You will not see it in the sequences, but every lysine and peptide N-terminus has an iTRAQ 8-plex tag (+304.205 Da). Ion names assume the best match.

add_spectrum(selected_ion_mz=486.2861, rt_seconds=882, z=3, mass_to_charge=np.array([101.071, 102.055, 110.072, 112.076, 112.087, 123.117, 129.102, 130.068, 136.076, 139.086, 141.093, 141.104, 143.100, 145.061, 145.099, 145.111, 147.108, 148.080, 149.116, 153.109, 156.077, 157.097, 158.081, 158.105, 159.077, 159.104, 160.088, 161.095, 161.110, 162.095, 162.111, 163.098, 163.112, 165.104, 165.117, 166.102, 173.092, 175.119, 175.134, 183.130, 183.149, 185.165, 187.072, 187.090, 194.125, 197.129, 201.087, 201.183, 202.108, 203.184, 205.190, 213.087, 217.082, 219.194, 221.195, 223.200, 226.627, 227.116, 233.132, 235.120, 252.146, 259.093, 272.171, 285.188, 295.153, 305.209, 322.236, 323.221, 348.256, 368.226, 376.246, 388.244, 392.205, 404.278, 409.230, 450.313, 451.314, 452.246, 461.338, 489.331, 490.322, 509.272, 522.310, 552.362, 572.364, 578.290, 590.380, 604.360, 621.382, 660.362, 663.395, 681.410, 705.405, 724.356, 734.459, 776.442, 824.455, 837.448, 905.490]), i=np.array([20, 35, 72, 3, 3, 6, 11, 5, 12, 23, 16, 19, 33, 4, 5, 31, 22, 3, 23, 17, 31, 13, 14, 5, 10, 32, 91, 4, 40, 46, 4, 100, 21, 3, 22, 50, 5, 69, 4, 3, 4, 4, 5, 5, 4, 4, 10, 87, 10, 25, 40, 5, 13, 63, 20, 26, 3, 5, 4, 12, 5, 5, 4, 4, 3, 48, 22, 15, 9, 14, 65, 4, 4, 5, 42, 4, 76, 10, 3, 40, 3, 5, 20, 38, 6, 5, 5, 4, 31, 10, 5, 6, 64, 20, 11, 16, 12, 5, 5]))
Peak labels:
y1 +K: 451.314
y2 +T: 552.362
y3 +E: 681.410
b1 +A: 376.246
b2 +L: 489.331
b3 +T: 590.380
b4 +D: 705.405
b5 +A: 776.442
b6 +E: 905.490
y3-H2O: 663.395
b3-H2O: 572.364
a1: 348.256
a2: 461.338
Imm-E: 102.055
tag ion: 305.209
What it could be:
  ALTDAETK, 99%
Modifications: only the fixed ones; Elemental formula: C49[13C]14H109N15[15N]2O21; Monoisotopic mass: 1455.8394 Da; Matched intensity: 22%; Backbone bonds with an ion: 7 of 7; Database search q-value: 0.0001; Observed mass: 1455.836 Da; Residues whose order the peaks leave open: none
Probable second peptide in the scan: M(+15.99)GSQIVIPHR/3 at m/z 486.61, with y1 175.119, y3 409.230, y4 522.310, y5 621.382, b4 724.356, y6 734.459

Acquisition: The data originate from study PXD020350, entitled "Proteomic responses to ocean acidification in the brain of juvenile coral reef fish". Species of origin: Acanthochromis polyacanthus. Conditions of this sample: material: whole brain; time: juvenile, 5 weeks old; extract: protein, tryptic peptides, SCX fractionated; mixed channels: control and elevated CO2 (short-term, long-term, inter-generational) for sensitive and tolerant parental phenotypes. Proteins were cut into peptides with trypsin. Note that the instrument was Q Exactive HF.